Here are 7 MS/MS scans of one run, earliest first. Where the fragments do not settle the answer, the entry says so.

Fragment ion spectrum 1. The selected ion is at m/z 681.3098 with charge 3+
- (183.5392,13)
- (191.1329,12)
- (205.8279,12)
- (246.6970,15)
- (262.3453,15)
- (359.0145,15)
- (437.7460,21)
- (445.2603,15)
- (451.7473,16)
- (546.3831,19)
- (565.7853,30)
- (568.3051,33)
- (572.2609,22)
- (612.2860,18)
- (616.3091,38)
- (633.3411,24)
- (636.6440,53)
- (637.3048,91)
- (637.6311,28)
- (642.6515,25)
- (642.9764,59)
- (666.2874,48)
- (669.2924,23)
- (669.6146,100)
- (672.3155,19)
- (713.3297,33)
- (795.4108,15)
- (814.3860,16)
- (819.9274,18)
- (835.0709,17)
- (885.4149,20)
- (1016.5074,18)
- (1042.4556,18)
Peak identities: 616.31 -> b4-17 | 713.33 -> y6 | 633.34 -> b4 | 572.26 -> y10^2 | 885.41 -> b15-98^2 | 612.29 -> y5 | 1042.46 -> y9 | 1016.51 -> b8-98 | 814.39 -> y7
Leading candidate: [TMT6plex]-TTSNVS[Phospho]TNNTTNDHAR
Est. probability: 80%
Runners-up: [TMT6plex]-T[Phospho]TSNVSTNNTTNDHAR (5%); [TMT6plex]-TTSNVST[Phospho]NNTTNDHAR (5%)
Positional isomers that this scan does not fully resolve.

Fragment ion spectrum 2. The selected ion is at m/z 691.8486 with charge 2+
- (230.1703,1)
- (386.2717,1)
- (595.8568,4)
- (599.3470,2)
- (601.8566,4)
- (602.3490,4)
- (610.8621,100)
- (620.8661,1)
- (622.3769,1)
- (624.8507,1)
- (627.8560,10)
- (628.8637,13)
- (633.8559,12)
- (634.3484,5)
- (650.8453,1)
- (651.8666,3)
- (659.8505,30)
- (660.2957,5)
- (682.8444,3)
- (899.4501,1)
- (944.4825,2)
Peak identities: 659.85 -> p-64^2 | 682.84 -> p-18^2 | 599.35 -> b4-98 | 622.38 -> y3-64 | 230.17 -> whole tag | 386.27 -> b1 | 899.45 -> y6-98
Leading candidate: [TMT6plex]-RGSS[Phospho]YM[Oxidation]K[TMT6plex]
Est. probability: 50%
Runners-up: [TMT6plex]-RGS[Phospho]SYM[Oxidation]K[TMT6plex] (40%)
Positional isomers that this scan does not fully resolve.

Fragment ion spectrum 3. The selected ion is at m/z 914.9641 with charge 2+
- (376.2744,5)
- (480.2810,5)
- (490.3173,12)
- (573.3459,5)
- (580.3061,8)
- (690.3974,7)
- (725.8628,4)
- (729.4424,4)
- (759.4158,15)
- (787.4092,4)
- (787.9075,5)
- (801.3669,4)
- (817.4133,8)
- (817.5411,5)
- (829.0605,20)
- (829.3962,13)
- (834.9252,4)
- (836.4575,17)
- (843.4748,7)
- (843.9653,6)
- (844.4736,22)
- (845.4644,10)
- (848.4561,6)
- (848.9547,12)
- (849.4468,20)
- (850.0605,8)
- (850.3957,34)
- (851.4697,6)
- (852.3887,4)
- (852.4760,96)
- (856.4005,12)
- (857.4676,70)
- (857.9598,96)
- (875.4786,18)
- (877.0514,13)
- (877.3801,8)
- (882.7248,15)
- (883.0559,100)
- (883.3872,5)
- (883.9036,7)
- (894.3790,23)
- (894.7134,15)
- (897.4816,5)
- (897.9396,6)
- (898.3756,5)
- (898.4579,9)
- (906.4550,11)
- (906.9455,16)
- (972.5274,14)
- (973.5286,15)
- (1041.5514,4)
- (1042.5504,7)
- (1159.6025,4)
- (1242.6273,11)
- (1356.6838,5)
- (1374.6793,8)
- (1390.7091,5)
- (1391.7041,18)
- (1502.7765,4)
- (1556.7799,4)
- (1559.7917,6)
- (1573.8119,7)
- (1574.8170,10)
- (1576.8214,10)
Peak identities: 973.53 -> b6+i | 759.42 -> y5-98 | 972.53 -> b6 | 490.32 -> y2 | 906.46 -> p-17^2 | 690.40 -> y4 | 573.35 -> b3 | 376.27 -> y1 | 1041.55 -> b7-98 | 729.44 -> b4
Leading candidate: [TMT6plex]-TIERNES[Phospho]AENK[TMT6plex]
Est. probability: 90%
Modifications: a TMT 6/10/11-plex tag on the N-terminus, phosphorylation on S7 and a TMT 6/10/11-plex tag on K11
Molecular formula: C67[13C]8H128N19[15N]2O29P
Cleavages seen: 6 of 10

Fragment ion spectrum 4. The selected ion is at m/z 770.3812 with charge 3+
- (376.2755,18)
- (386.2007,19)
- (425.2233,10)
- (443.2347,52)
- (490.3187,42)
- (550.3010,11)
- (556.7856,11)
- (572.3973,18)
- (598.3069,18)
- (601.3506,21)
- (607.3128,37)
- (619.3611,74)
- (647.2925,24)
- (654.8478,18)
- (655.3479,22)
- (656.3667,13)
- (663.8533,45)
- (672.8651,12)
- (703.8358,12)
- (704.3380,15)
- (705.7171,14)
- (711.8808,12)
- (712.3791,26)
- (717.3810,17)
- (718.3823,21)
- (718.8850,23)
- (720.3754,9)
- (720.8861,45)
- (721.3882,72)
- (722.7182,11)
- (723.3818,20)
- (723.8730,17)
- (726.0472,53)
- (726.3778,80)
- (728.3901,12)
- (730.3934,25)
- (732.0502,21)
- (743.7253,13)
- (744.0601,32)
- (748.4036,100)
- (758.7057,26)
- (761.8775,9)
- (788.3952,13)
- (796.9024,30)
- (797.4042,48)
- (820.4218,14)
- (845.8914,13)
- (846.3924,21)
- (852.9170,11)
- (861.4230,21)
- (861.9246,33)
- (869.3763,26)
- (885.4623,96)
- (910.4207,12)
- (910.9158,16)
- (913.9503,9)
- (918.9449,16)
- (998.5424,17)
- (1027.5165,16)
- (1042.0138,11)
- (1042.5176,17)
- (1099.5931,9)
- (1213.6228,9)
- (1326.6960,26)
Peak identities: 748.40 -> y4 | 885.46 -> y5 | 619.36 -> y3 | 721.39 -> y10^2+i | 443.23 -> y5^2 | 797.40 -> b12-98^2+i | 720.89 -> y10^2 | 490.32 -> y2 | 861.92 -> b13-98^2+i | 796.90 -> b12-98^2 | 712.38 -> y10-17^2 | 869.38 -> b5 | 730.39 -> y4-18 | 647.29 -> b9-18^2 | 655.35 -> y9-17^2 | 861.42 -> b13-98^2 | 846.39 -> b12^2+i | 601.35 -> y3-18 | 386.20 -> b5-98^2 | 376.28 -> y1 | 998.54 -> y6 | 704.34 -> b10-18^2+i | 656.37 -> b4-98 | 845.89 -> b12^2 | 711.88 -> y10-18^2 | 703.84 -> b10-18^2 | 556.79 -> b8-98^2 | 550.30 -> y7^2 | 1099.59 -> y7
Leading candidate: [TMT6plex]-RS[Phospho]NSDNLNTLHEENK[TMT6plex]
Est. probability: 70%
Runners-up: [TMT6plex]-RSNS[Phospho]DNLNTLHEENK[TMT6plex] (25%)
Positional isomers that this scan does not fully resolve.

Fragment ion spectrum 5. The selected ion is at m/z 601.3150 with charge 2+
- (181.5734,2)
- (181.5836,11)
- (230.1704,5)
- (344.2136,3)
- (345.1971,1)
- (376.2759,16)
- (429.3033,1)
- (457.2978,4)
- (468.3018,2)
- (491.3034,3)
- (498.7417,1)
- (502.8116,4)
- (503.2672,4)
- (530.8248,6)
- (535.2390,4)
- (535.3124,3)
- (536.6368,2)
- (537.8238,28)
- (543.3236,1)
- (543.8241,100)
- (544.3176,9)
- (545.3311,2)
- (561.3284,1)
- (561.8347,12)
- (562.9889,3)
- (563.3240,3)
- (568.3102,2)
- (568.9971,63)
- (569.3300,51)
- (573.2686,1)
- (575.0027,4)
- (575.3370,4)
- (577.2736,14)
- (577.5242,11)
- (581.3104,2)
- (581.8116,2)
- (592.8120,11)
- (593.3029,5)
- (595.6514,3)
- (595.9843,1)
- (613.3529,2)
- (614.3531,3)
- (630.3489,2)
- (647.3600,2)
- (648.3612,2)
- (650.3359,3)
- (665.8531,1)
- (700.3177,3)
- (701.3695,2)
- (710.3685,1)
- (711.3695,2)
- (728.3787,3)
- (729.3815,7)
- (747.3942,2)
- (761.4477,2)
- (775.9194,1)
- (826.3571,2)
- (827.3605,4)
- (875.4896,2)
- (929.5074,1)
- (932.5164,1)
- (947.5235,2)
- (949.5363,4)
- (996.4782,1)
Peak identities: 376.28 -> y1 | 230.17 -> whole tag | 457.30 -> b3 | 491.30 -> y2 | 344.21 -> b2 | 728.38 -> b6-98 | 826.36 -> b6 | 613.35 -> b5-98 | 647.36 -> y4-98 | 429.30 -> a3
Leading candidate: [TMT6plex]-GGLS[Phospho]SDK[TMT6plex]
Est. probability: 55%
Runners-up: [TMT6plex]-GGLSS[Phospho]DK[TMT6plex] (35%)
Positional isomers that this scan does not fully resolve.

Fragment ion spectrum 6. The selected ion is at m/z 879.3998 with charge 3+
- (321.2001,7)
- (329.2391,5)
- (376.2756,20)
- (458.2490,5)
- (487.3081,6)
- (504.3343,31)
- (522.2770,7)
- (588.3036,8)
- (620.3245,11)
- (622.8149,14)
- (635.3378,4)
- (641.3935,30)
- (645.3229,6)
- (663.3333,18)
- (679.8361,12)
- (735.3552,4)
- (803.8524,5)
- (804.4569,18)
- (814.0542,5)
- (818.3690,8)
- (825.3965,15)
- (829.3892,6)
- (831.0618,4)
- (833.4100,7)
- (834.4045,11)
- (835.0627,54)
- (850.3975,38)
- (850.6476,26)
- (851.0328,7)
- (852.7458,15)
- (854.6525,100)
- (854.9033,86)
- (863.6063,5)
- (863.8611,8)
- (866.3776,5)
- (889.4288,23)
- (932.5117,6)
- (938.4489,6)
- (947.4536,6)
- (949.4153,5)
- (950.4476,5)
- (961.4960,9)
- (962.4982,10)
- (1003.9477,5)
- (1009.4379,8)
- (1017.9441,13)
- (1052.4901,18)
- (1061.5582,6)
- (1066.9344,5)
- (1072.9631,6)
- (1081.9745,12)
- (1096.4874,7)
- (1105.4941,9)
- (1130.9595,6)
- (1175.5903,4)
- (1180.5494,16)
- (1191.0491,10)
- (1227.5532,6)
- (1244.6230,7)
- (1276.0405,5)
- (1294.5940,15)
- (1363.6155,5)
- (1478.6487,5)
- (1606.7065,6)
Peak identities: 504.33 -> y2 | 641.39 -> y3 | 889.43 -> b6 | 376.28 -> y1 | 663.33 -> b4 | 1052.49 -> b7 | 804.46 -> y4 | 1180.55 -> b8 | 825.40 -> y11-98^2 | 1294.59 -> b9 | 622.81 -> y8-98^2 | 1017.94 -> b15-98^2 | 1081.97 -> b16-98^2 | 679.84 -> y9-98^2 | 1105.49 -> y16-98^2 | 588.30 -> y7^2 | 522.28 -> y6-18^2 | 1244.62 -> y8-98 | 321.20 -> y3^2 | 487.31 -> y2-17 | 932.51 -> y5 | 1061.56 -> y6 | 645.32 -> b4-18 | 938.45 -> y13-98^2 | 1130.96 -> b16^2 | 1606.71 -> b12-98 | 1363.62 -> b10-98 | 329.24 -> b1 | 458.25 -> y5-17^2 | 1066.93 -> b15^2 | 635.34 -> a4 | 1175.59 -> y7
Leading candidate: [TMT6plex]-VSSC[Carbamidomethyl]PEYQNS[Phospho]NEQYHQK[TMT6plex]
Est. probability: 99%
Modifications: a TMT 6/10/11-plex tag on the N-terminus, carbamidomethylation on C4, phosphorylation on S10 and a TMT 6/10/11-plex tag on K17
Molecular formula: C103[13C]8H169N28[15N]2O40PS
Cleavages seen: 13 of 16

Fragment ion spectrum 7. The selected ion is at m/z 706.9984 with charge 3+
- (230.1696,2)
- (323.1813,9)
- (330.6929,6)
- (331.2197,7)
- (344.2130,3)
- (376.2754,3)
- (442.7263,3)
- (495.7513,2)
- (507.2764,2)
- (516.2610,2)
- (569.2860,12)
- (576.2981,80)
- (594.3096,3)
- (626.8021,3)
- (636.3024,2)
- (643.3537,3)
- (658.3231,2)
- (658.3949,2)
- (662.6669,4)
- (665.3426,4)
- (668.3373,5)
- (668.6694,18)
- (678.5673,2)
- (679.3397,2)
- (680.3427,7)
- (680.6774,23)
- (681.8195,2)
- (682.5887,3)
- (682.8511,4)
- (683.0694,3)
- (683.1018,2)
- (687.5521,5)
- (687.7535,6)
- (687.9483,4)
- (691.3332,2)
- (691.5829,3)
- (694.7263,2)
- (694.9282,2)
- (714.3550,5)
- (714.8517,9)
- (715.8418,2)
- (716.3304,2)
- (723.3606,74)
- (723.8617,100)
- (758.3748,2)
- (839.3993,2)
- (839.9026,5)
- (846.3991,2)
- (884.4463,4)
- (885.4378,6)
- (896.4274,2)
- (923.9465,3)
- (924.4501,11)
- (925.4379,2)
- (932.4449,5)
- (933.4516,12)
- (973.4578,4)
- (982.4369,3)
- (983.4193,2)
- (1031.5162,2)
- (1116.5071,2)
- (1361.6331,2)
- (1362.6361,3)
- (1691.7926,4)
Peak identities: 723.86 -> y12^2+i | 576.30 -> b3-98 | 723.36 -> y12^2 | 569.29 -> y9^2 | 714.85 -> y12-17^2 | 331.22 -> y2 | 330.69 -> y5^2 | 714.36 -> y12-18^2 | 884.45 -> b6-98 | 923.95 -> b14-98^2 | 344.21 -> b1 | 643.35 -> y5-17 | 1362.64 -> b10-98+i | 230.17 -> whole tag | 1031.52 -> b7-98 | 495.75 -> y8^2 | 507.28 -> b2 | 1361.63 -> b10-98 | 839.40 -> y14-98^2
Leading candidate: [TMT6plex]-NYS[Phospho]PPNFSNESIERR
Est. probability: 99%
Modifications: a TMT 6/10/11-plex tag on the N-terminus and phosphorylation on S3
Molecular formula: C85[13C]4H137N25[15N]O32P
Cleavages seen: 7 of 14

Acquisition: The biological material was derived from Plasmodium falciparum 3D7. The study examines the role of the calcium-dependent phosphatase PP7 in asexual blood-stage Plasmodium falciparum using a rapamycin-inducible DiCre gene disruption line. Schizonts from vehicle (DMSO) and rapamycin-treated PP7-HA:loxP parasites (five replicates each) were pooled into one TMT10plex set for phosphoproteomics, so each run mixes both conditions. Conditions of this sample: strain: 3D7 DiCre PP7-HA:loxP; material: schizonts (saponin-lysed parasite pellet); medium: RPMI 1640 with Albumax II in human erythrocytes; extract: SMOAC phosphopeptide enrichment, basic reversed-phase fractionation; tmt channels: vehicle (DMSO) vs rapamycin-induced PP7 disruption, 5 each; fraction: fraction 4. Proteins were proteolysed with trypsin. Setup: Orbitrap Eclipse, CID.